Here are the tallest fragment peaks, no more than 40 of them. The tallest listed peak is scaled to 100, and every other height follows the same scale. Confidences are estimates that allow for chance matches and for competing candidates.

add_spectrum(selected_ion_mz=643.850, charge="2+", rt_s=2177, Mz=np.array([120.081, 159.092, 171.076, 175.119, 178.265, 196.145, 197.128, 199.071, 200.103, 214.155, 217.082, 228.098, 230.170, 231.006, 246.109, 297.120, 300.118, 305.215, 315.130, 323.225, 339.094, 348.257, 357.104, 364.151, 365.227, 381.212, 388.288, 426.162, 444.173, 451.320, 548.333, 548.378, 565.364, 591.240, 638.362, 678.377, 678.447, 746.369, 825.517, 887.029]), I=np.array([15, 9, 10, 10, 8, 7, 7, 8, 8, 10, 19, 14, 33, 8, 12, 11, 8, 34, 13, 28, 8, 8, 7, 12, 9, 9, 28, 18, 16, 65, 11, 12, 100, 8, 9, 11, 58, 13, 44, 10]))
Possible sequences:
1. SGTSEFLNK(tmtpro) 99%
PTMs: a TMTpro tag on K9; Chemical formula: C50[13C]7H92N12[15N]2O19; Calculated monoisotopic mass: 1285.6839 Da; Bond coverage: 5 of 8; From protein: Endoplasmin (Hsp90b1, P08113); Location: 169-177; Species: Mus musculus
Marked peaks:
565.364  y2
451.320  y1
678.447  y3
825.517  y4
305.215  cleaved tag
217.082  internal SE
444.173  b5-H2O
120.081  imm F
228.098  b3-H2O
315.130  b4-H2O
246.109  b3
364.151  internal SEF
548.333  y2-NH3
199.071  internal SE-H2O
591.240  b6-H2O

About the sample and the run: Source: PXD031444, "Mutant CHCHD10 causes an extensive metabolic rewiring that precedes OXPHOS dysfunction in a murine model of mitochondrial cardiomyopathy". Sample species: Mus musculus. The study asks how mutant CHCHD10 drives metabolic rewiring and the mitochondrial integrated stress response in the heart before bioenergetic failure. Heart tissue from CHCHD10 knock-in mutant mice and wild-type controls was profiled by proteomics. The sample: material: heart. The proteins had been digested by trypsin. MS instrument: Orbitrap Fusion Lumos | fragmentation: HCD.